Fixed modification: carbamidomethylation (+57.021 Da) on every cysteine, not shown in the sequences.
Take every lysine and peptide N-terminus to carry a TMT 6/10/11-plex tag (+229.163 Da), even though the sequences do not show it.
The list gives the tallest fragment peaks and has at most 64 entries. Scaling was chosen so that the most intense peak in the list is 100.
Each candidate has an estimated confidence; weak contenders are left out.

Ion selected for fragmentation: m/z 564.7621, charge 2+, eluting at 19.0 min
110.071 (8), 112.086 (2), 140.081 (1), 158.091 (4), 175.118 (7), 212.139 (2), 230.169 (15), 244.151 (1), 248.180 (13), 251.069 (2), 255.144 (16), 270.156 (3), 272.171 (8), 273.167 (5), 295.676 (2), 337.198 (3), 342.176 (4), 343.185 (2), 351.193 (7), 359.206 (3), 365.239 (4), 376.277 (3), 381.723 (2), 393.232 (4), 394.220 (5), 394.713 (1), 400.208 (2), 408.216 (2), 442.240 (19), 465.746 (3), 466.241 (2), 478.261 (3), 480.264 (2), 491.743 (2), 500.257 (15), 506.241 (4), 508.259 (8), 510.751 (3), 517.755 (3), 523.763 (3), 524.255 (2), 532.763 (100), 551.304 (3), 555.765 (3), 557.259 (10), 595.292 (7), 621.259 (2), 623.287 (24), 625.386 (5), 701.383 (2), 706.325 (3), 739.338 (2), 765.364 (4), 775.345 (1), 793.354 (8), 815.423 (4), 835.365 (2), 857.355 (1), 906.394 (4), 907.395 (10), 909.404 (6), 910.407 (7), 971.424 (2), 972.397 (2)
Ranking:
1. YDDM(ox)SPR | high, 99%
Mods: oxidation on M4
Elemental formula: C44[13C]4H74N11[15N]O17S
Backbone bonds with an ion: 6 of 6
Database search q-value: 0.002
Measured neutral mass: 1127.510 Da
Specificity: one end was not made by the enzyme
Order not fixed by the main ion series: none
Fragment assignments: 112.086 [imm(R-NH3)] | 158.091 [y1-NH3] | 175.118 [y1] | 230.169 [whole tag] | 255.144 [y2-NH3] | 272.171 [y2] | 342.176 [y3-NH3] | 359.206 [y3] | 365.239 [a1] | 393.232 [b1] | 442.240 [y4-CH4SO] | 480.264 [a2] | 506.241 [y4] | 508.259 [b2] | 532.763 [p-CH4SO++] | 555.765 [p-H2O++] | 595.292 [a3] | 621.259 [y5] | 623.287 [b3] | 706.325 [b4-CH4SO] | 793.354 [b5-CH4SO] | 857.355 [b5]

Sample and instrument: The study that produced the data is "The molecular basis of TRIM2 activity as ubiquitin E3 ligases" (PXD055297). The study's record names Homo sapiens and Mus musculus. Recorded for this sample: method: TMT isobaric labelling, high pH reversed-phase fractionation, nanoLC-MS/MS DDA; fraction: fraction 7. Proteolytic enzyme: trypsin. Spectra were acquired by HCD fragmentation.